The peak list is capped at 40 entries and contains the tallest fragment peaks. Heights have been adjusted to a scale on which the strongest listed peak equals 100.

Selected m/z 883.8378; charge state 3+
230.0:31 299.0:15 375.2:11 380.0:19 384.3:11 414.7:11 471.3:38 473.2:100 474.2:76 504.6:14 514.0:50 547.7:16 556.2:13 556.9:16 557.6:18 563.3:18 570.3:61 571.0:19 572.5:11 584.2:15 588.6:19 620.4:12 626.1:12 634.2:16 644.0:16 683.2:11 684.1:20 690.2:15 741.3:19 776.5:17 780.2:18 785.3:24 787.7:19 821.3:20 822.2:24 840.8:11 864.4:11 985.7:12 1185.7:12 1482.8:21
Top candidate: (+229.16)-K(+229.16)LSS(+79.97)IGIQVDC(+57.02)IQPVPK(+229.16) [0.70]; alternatively (+229.16)-K(+229.16)LS(+79.97)SIGIQVDC(+57.02)IQPVPK(+229.16) [0.30]
Organism: Homo sapiens
Ion assignments under the best match: y(2) 473.2; b(6)-H3PO4^2 514.0; b(6)^2 563.3; b(7)-H3PO4^2 570.3; y(3) 572.5; b(10)-H3PO4^2 741.3; b(3) 787.7; y(8) 1185.7

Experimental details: The origin of the sample is Homo sapiens. Sample conditions: material: liver biopsy; clinical group: chronic hepatitis C virus infection; treatment: before and after direct-acting antiviral therapy mixed in TMT plex. Instrument: Orbitrap Fusion. Fragment tolerance: 0.5 m/z.